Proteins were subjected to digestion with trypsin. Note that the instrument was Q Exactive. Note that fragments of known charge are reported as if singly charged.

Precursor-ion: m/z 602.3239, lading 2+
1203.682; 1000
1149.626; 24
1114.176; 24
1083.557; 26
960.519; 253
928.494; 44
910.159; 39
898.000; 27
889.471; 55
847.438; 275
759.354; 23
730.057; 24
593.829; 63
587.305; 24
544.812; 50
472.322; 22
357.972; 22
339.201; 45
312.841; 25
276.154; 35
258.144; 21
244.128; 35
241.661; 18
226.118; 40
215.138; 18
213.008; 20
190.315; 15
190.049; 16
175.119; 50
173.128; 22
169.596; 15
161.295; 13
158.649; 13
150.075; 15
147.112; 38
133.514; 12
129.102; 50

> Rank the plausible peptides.
#1 DKLTELLDEK [0.90]

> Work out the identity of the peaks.
847.438 -> y7 | 960.519 -> y8 | 544.812 -> y9 2+ | 129.102 -> y1-H2O | 339.201 -> b3-H2O | 928.494 -> b8 | 226.118 -> b2-H2O | 147.112 -> y1 | 244.128 -> b2 | 276.154 -> y2 | 587.305 -> b5 | 258.144 -> y2-H2O

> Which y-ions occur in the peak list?
y1, y2, y7, y8 and y9.

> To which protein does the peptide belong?
LUC7 related protein (UNE6, A0A1I9LRM4), residues 381 to 390 (not unique: other genes encoding it, 6).

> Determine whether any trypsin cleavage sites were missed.
Missed sites: 1, after K2.